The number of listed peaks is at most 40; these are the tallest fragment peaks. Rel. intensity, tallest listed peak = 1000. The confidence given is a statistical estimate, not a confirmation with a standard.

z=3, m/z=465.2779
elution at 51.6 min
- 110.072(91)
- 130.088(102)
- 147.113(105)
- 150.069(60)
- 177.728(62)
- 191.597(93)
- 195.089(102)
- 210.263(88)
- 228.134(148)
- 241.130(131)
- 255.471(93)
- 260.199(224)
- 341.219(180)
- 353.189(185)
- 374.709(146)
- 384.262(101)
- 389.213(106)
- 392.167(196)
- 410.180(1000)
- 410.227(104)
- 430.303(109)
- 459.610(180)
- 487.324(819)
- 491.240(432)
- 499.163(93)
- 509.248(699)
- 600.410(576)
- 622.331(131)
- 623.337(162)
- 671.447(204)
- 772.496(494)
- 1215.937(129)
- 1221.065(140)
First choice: [Carbamyl]-HGATVLTALGGILK, 0.99
Modified residues: carbamylation on the N-terminus | Monoisotopic mass: 1392.8089 Da | Precursor error: +2.1 ppm | Backbone bonds with an ion: 9 of 13 | Protein match: Myoglobin (MB, P02144) | Organism: Homo sapiens | Precursor neutral mass: 1392.812 Da | Order not shown by the fragments: H1-T4, G11-I12
Matched peaks: 147.113 (y1) | 260.199 (y2) | 430.303 (y4) | 487.324 (y5) | 600.410 (y6) | 671.447 (y7) | 772.496 (y8) | 410.180 (b4) | 509.248 (b5) | 622.331 (b6) | 130.088 (y1-NH3) | 392.167 (b4-H2O) | 491.240 (b5-H2O) | 353.189 (b7-H2O 2+) | 228.134 (int LGG) | 341.219 (int LGGI) | 110.072 (imm(H))

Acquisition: The sample derives from Homo sapiens. Digestion enzyme: trypsin. MS/MS fragmentation: HCD.